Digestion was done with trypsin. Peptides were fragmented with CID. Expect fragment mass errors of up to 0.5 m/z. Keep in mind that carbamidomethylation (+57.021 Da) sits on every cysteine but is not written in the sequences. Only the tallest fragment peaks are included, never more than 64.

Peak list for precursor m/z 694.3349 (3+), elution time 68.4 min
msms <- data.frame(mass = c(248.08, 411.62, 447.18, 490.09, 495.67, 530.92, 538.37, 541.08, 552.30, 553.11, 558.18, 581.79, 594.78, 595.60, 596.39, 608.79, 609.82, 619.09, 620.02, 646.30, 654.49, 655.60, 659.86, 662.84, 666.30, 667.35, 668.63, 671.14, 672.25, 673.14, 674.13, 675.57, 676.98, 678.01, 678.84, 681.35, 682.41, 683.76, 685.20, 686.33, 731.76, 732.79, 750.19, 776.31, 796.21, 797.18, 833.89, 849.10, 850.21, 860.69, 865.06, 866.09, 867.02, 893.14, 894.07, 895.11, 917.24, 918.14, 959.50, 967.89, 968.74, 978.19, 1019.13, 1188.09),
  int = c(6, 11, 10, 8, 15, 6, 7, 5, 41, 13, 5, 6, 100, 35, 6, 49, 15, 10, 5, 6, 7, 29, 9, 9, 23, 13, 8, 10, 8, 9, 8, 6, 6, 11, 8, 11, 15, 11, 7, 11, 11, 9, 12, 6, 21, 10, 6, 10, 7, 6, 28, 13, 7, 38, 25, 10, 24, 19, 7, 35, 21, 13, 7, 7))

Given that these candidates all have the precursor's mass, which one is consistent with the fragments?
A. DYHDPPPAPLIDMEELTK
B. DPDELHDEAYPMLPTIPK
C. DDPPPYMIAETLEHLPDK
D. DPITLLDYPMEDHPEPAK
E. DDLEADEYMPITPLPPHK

Option: A; peptide: DYHDPPPAPLIDMEELTK.

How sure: almost certain
Peak assignments: 248.08 is y2 | 411.62 is b7++ | 447.18 is b8++ | 490.09 is y4 | 495.67 is b9++ | 530.92 is b4 | 552.30 is b10++ | 594.78 is y10++ | 608.79 is b11++ | 619.09 is y5 | 666.30 is b12++ | 731.76 is b13++ | 750.19 is y6 | 796.21 is b14++ | 860.69 is b15++ | 865.06 is y7 | 866.09 is y7 M+1 | 893.14 is b8 | 894.07 is b8 M+1 | 917.24 is b16++ | 967.89 is b17++ | 978.19 is y8